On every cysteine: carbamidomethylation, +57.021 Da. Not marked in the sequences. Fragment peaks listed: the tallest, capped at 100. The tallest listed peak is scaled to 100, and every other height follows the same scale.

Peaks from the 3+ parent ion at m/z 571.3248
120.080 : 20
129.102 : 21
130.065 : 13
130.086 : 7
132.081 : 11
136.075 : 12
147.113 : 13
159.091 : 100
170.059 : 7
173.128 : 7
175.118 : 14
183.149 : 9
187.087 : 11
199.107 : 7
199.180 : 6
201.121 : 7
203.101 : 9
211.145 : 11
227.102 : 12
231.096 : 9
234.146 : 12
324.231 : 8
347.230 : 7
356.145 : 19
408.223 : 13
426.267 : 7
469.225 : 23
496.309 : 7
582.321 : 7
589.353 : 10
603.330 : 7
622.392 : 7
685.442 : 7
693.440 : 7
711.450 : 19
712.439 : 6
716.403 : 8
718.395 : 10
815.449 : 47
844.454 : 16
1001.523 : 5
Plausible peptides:
- KSPLITAWPEELISK	99%
Modifications: none; Error: -1.8 ppm; Matched intensity: 69%; Cleavages seen: 8 of 14; Taxon: Rattus norvegicus; Observed mass: 1710.953 Da; Order not fixed by the main ion series: K1-L4, I5-A7, E11-L12
Identified fragments: y1-H2O at 129.102, y1-NH3 at 130.086, y1 at 147.113, W immonium at 159.091, int IS-CO at 173.128, int PL-CO at 183.149, b2-NH3 at 199.107, int IS at 201.121, int PL at 211.145, int PE at 227.102, y2 at 234.146, y3 at 347.230, int PEE at 356.145, y7++ at 408.223, b4 at 426.267, int PEEL at 469.225, int PLITA at 496.309, y5 at 589.353, b6-H2O at 622.392, b7-H2O at 693.440, b7 at 711.450, y6 at 718.395, y7 at 815.449, y8 at 1001.523

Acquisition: In terms of species, the sample is from Rattus norvegicus. Proteins were subjected to digestion with trypsin. Data were collected on Q Exactive.